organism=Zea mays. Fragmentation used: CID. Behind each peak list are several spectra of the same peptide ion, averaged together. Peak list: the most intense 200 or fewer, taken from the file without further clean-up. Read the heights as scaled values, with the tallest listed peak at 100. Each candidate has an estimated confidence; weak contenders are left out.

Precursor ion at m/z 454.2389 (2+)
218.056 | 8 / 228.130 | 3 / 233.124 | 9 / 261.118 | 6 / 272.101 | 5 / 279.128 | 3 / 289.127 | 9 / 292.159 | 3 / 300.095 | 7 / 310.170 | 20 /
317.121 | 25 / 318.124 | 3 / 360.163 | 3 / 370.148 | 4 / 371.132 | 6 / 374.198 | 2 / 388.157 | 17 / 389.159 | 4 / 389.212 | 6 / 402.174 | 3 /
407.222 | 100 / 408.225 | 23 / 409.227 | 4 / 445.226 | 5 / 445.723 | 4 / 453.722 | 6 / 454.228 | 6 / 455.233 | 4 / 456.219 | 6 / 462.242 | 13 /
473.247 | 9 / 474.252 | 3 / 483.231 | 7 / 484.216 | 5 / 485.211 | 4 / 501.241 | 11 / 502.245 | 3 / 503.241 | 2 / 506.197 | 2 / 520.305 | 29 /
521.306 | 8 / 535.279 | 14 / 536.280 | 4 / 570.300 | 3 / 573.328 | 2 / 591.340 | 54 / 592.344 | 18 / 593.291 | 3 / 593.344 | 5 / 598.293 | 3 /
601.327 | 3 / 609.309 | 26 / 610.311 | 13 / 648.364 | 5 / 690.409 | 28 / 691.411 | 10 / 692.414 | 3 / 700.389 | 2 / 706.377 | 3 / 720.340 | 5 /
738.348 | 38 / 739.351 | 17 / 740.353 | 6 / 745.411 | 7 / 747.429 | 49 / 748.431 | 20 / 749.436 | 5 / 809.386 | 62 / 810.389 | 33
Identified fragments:
310.170	y2
407.222	y3
520.305	y4
591.340	y5
690.409	y6
747.429	y7
218.056	b2
317.121	b3
388.157	b4
501.241	b5
598.293	b6
292.159	y2-H2O
389.212	y3-H2O
370.148	b4-H2O
483.231	b5-H2O
289.127	a3
360.163	a4
473.247	a5
570.300	a6
445.226	precursor-H2O^2
454.228	precursor^2
228.130	int. GVA
233.124	int. PY-CO
261.118	int. PY
374.198	int. LPY
318.124	b3 13C
389.159	b4 13C
408.225	y3 13C
409.227	y3 13C2
445.723	precursor-H2O^2 13C
474.252	a5 13C
502.245	b5 13C
521.306	y4 13C
592.344	y5 13C
593.344	y5 13C2
691.411	y6 13C
692.414	y6 13C2
748.431	y7 13C
749.436	y7 13C2
Sequence: C[+57.0215]GVALPYK
ID confidence: 99%
Formula: C41H66N10O11S
Calculated monoisotopic mass: 906.4633 Da
Order taken from the database: Y7-K8